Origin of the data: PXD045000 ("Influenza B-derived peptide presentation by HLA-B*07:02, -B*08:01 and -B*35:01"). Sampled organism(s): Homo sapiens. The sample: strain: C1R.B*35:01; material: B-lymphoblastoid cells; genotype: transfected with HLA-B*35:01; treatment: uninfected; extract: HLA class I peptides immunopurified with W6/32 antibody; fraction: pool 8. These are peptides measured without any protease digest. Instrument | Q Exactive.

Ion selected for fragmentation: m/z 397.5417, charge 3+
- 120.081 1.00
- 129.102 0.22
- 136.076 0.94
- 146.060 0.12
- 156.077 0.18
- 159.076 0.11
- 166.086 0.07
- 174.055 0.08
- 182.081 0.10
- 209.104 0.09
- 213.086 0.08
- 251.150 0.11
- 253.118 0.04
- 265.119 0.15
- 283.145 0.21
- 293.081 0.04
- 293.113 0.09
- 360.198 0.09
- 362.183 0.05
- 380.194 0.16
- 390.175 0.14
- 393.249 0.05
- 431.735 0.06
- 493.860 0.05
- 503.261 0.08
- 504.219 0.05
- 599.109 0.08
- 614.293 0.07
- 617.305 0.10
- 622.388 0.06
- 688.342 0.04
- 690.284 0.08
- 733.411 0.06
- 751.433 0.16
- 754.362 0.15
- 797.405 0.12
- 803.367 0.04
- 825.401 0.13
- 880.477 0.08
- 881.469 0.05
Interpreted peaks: 166.086 y1; 393.249 y3; 622.388 y5; 751.433 y6; 251.150 y6+++; 880.477 y7; 431.735 y7-H2O++; 283.145 a2; 265.119 int. YE-CO; 293.113 int. YE; 120.081 imm F; 136.076 imm Y
Assignment: FYEETKVKF, confident
Molecular formula: C58H83N11O16 | Calculated mass: 1189.6019 Da | Share of listed intensity explained: 53% | Protein match: Probable bifunctional dTTP/UTP pyrophosphatase/methyltransferase protein (ASMTL, O95671) | Residues: 144-152 | Measured neutral mass: 1189.603 Da | Order not shown by the fragments: F1-Y2, T5-K6, V7-K8